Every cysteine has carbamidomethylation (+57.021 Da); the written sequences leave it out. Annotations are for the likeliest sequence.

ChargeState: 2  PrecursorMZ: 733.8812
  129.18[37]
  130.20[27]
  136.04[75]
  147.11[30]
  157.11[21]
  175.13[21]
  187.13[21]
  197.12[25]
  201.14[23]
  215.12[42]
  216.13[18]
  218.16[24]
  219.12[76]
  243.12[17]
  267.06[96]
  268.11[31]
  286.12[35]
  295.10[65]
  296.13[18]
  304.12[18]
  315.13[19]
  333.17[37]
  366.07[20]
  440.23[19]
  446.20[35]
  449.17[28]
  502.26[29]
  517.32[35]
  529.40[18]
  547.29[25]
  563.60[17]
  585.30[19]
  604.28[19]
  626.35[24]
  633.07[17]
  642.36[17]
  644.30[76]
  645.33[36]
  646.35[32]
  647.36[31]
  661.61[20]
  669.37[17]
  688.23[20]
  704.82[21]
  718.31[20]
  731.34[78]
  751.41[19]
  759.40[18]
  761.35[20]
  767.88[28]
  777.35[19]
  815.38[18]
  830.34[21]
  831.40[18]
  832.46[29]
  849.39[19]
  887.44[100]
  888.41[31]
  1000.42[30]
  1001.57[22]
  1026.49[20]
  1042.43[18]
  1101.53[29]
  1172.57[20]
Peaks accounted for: [(147.11, "y1"), (267.06, "a2"), (295.10, "b2"), (315.13, "y3-H2O"), (333.17, "y3"), (366.07, "b3"), (446.20, "y4"), (449.17, "b4-H2O"), (547.29, "y5"), (644.30, "y6"), (645.33, "y6 M+1"), (718.31, "b7-H2O"), (731.34, "y7"), (830.34, "y8"), (887.44, "y9"), (888.41, "y9 M+1"), (1000.42, "y10"), (1001.57, "y10 M+1"), (1101.53, "y11"), (1172.57, "y12")]
Sequence: YMATLGVSPTIGEK
Estimated confidence: secure, 99%
Mods: none; Theoretical neutral mass: 1465.7487 Da; Intensity explained: 42%; Cleavages seen: 11 of 13; Protein's organism: Trichodesmium erythraeum; Precursor neutral mass: 1465.748 Da; Order not shown by the fragments: Y1-M2, G12-E13

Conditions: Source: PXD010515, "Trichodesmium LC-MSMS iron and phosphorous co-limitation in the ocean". Sample species: Trichodesmium erythraeum IMS101. Experimental condition: strain: IMS101. Proteolytic enzyme: trypsin. Mass spectrometer used: Orbitrap Fusion. Fragments were measured at unit resolution, so match them within 0.5 m/z.